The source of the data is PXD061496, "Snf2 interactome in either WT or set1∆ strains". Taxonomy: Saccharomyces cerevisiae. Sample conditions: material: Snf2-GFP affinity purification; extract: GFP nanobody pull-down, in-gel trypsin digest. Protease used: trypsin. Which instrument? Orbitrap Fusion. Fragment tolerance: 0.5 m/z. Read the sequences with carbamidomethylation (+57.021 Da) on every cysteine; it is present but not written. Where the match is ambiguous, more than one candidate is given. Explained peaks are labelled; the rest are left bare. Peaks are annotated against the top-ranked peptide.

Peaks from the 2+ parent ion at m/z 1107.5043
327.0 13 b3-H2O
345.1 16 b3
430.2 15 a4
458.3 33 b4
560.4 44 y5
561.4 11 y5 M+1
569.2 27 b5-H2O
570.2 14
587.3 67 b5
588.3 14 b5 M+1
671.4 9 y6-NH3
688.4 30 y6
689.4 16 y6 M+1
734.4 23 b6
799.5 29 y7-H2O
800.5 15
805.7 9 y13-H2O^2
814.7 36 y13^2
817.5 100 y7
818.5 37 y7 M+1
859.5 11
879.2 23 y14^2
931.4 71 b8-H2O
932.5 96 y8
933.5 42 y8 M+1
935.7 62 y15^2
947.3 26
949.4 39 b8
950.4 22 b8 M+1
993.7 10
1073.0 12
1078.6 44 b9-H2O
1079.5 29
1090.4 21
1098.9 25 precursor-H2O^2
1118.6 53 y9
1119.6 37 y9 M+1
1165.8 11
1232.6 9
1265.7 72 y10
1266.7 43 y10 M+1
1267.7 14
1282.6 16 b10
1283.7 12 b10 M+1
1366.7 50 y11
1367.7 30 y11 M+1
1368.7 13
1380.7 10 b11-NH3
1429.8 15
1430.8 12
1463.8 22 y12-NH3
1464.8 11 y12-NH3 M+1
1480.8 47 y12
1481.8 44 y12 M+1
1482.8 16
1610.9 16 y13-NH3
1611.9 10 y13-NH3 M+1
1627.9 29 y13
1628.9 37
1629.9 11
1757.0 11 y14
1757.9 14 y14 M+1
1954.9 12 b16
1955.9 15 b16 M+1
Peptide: [+27.9949]-NSDLEFNTFWDEKGNEIK
Reliability: favoured
Measured neutral mass: 2212.994 Da